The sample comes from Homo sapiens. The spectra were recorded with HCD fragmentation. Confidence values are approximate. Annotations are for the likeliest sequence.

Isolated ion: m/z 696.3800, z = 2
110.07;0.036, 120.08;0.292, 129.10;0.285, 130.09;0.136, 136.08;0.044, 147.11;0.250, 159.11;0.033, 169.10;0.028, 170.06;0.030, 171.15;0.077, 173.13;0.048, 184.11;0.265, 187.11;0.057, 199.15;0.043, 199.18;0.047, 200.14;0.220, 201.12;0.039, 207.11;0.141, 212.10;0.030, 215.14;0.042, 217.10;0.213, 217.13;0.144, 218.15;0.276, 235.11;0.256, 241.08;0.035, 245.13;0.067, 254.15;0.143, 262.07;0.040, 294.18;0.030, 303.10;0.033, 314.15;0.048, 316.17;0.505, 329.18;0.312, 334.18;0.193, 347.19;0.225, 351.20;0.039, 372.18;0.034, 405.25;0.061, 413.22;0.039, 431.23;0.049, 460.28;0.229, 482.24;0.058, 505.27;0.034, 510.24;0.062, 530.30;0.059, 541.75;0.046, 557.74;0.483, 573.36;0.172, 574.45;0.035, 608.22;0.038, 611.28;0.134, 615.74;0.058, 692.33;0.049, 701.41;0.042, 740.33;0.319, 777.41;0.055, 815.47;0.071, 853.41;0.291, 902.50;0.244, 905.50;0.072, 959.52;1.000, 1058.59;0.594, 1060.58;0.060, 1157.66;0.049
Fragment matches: 959.52 = y_9; 1058.59 = y_10; 316.17 = b_3-H2O; 329.18 = y_3-H2O; 120.08 = imm. F; 129.10 = y_1-H2O; 218.15 = y_2; 235.11 = b_2; 147.11 = y_1; 902.50 = y_8; 460.28 = y_4; 347.19 = y_3; 200.14 = y_2-H2O; 217.10 = b_2-H2O; 334.18 = b_3; 573.36 = y_5; 207.11 = a_2; 130.09 = y_1-NH3; 171.15 = internal-VV-CO; 815.47 = y_7; 187.11 = internal-SV; 1157.66 = y_11; 199.15 = internal-VV; 701.41 = y_6; 201.12 = y_2-NH3; 159.11 = internal-SV-CO; 169.10 = internal-SV-H2O
Putative peptide: FSVVGSNQLIEAK
Assignment confidence: very high, 99%
Alternatives: -
Modified residues: none | Formula: C62H102N16O20 | Precursor mass error: -0.1 ppm | Explained intensity: 65% | Species: Homo sapiens | Residues the ladder does not order: F1-S2